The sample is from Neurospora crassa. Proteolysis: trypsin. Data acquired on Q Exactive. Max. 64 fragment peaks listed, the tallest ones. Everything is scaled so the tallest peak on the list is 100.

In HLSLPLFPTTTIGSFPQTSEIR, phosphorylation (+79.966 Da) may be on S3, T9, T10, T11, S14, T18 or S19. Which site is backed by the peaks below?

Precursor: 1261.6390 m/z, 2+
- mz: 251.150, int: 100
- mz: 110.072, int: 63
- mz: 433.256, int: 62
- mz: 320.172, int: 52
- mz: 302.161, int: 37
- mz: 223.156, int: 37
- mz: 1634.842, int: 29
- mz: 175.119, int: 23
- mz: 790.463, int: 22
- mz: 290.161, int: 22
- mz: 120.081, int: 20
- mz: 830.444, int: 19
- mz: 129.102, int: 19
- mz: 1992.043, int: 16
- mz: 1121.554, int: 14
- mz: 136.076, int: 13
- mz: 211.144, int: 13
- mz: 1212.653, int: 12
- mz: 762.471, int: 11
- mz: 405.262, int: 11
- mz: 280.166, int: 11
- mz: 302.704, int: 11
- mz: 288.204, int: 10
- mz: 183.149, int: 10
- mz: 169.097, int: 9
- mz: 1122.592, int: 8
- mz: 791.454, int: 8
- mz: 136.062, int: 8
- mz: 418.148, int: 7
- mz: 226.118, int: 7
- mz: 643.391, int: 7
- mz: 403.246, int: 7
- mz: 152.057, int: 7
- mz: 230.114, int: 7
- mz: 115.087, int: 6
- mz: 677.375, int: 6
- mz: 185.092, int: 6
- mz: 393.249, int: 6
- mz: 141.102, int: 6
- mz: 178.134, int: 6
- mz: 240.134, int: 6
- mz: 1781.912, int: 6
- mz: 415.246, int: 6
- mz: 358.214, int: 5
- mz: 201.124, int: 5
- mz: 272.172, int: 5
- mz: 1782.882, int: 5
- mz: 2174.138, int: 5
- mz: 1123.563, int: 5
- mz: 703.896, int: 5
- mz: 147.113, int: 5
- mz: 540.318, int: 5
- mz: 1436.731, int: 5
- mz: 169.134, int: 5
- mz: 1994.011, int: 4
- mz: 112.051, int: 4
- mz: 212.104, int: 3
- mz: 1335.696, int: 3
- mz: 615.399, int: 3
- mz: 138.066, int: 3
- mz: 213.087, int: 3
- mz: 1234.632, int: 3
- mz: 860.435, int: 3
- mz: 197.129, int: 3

Fits S3, not T9: b3 at 418.148, y15 at 1634.842 and y18 at 1992.043. Ion evidence (b3 at 418.148, y15 at 1634.842 and y18 at 1992.043) fits S3, not T10. For b3 at 418.148, y15 at 1634.842 and y18 at 1992.043, S3 gives a match and placement on T11 gives none. The modification is on S3: HLS[Phospho]LPLFPTTTIGSFPQTSEIR.

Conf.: 99%
Marked peaks: 110.072 [imm(H)], 120.081 [imm(F)], 175.119 [y1], 183.149 [internal LP-CO], 211.144 [internal LP], 212.104 [internal QT-H2O], 223.156 [a2], 226.118 [internal PQ], 230.114 [internal QT], 251.150 [b2], 288.204 [y2], 320.172 [b3-H3PO4], 358.214 [internal PLF], 418.148 [b3], 433.256 [b4-H3PO4], 643.391 [b6-H3PO4], 790.463 [b7-H3PO4], 830.444 [y7], 1121.554 [y10], 1212.653 [parent-H3PO4²⁺], 1234.632 [y11], 1335.696 [y12], 1436.731 [y13], 1634.842 [y15], 1781.912 [y16], 1992.043 [y18], 2174.138 [y20-H3PO4]